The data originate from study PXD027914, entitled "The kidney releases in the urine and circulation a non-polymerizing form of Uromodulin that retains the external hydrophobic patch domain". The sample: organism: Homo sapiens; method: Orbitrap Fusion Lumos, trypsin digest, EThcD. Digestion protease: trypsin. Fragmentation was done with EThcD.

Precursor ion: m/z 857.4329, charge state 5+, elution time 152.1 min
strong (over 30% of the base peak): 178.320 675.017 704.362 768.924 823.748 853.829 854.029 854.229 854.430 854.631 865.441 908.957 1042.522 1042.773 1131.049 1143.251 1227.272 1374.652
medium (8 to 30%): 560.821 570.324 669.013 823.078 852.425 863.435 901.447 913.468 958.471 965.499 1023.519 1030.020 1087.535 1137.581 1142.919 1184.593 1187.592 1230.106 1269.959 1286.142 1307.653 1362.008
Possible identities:
#1 TEPKPEPVKPAPTFDSSTLSDEISSLEAELAHEQQLYAK - strong, 90%
Calculated mass: 4282.1169 Da; Matched intensity: 59%; Bonds covered: 11 of 38; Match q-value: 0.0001; Neutral mass: 4282.128 Da
Peak labels: y15^2 865.441, y16^2 908.957, y17^2 965.499, y18^2 1030.020, y20^2 1131.049, y21^2 1187.592, z7 863.435, z22^2 1230.106, z25^2 1374.652, b19^3 675.017, b23^3 823.078, c5 570.324, c10^2 560.821, c14^2 768.924, c17^2 913.468, c24^2 1286.142, p-H2O^5 853.829, p-NH3^5 854.029, p-NH3^5 iso1 854.229, p-NH3^5 iso2 854.430, p-NH3^5 iso3 854.631